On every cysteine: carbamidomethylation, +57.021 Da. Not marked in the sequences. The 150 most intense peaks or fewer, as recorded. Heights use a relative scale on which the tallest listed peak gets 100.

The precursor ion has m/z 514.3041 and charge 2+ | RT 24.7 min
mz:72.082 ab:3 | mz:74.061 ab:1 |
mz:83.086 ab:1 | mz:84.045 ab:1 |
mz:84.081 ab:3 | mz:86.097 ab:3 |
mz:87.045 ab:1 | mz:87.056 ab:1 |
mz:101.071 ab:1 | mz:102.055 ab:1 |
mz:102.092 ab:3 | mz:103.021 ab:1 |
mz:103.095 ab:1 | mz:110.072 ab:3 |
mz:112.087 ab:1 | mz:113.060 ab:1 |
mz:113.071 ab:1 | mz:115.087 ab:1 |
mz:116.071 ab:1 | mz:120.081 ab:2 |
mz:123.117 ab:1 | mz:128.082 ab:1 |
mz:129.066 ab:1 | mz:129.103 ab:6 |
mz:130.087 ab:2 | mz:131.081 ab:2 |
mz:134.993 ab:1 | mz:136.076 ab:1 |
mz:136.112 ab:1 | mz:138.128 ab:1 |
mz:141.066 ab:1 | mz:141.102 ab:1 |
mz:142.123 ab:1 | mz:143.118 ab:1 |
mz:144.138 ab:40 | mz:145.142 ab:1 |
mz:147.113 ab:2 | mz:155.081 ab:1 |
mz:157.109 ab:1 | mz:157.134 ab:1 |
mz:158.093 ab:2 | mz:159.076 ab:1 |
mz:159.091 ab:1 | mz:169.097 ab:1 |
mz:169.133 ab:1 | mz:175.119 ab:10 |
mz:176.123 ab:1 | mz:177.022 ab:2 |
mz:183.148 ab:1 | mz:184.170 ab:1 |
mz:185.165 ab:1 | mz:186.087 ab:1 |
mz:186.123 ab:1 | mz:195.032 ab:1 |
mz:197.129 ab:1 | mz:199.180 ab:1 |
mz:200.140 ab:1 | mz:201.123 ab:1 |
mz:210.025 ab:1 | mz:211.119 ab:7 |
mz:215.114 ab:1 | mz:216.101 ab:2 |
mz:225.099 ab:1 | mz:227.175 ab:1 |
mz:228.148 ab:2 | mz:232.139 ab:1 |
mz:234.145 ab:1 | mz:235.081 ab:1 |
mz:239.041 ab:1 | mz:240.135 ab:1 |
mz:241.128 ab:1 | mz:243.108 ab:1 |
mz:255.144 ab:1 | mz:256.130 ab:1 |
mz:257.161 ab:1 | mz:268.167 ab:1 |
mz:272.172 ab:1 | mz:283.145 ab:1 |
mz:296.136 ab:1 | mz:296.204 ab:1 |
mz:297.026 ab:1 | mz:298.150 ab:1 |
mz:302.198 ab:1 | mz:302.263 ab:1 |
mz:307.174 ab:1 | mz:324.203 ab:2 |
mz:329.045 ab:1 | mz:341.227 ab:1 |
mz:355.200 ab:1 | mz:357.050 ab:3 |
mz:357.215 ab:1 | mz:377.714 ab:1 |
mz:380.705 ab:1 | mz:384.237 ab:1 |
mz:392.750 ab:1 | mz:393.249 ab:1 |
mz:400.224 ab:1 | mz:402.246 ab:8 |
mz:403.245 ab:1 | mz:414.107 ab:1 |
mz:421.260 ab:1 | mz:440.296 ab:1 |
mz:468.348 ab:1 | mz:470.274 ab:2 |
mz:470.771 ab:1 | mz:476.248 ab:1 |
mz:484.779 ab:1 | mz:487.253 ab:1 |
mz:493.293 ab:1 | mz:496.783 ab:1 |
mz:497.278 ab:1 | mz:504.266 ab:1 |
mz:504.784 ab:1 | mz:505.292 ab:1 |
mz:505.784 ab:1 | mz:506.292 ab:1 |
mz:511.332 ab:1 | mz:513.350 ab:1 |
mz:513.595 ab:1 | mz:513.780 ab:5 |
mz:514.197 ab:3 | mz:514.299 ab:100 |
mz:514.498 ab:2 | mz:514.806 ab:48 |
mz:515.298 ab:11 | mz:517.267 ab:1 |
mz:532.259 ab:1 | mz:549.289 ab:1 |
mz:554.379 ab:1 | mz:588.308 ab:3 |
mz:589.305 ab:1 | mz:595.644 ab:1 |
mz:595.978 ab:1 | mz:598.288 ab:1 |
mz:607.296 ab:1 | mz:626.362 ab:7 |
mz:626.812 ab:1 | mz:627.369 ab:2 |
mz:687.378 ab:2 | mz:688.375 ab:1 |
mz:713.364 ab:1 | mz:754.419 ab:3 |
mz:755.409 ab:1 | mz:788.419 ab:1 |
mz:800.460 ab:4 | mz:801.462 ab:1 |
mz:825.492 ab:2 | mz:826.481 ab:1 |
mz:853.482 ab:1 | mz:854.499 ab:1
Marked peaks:
prec++: 514.299
y1+: 175.119
y3+: 402.246
b6+: 626.362
b2-NH3+: 211.119
y7+: 800.460
imm. L/I: 86.097
y5+: 588.308
imm. V: 72.082
b7+: 754.419
y6+: 687.378
y1-NH3+: 158.093
b3-NH3+: 324.203
b6+ 13C: 627.369
b2+: 228.148
y8-NH3++: 470.274
a8+: 825.492
b8+: 853.482
y7+ 13C: 801.462
imm. R-NH3: 112.087
y2-NH3+: 257.161
imm. Q: 101.071
prec-NH3++: 505.784
imm. Q-NH3: 84.045
b4+: 440.296
y6+ 13C: 688.375
y8-NH3++ 13C: 470.771
prec-H2O++: 505.292
y4+: 517.267
b7++: 377.714
y1-H2O+: 157.109
b5+: 511.332
y1+ 13C: 176.123
b3+: 341.227
y3-H2O+: 384.237
Candidate peptides: {"ARLVADQVR": "very high, 99%"}
Mods: none
Elemental formula: C43H78N16O13
Intensity explained: 48%
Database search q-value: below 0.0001
Residues whose order the peaks leave open: A1-R2

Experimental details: Proteolytic enzyme: trypsin. Precursors were fragmented using HCD; instrument: Q Exactive HF-X.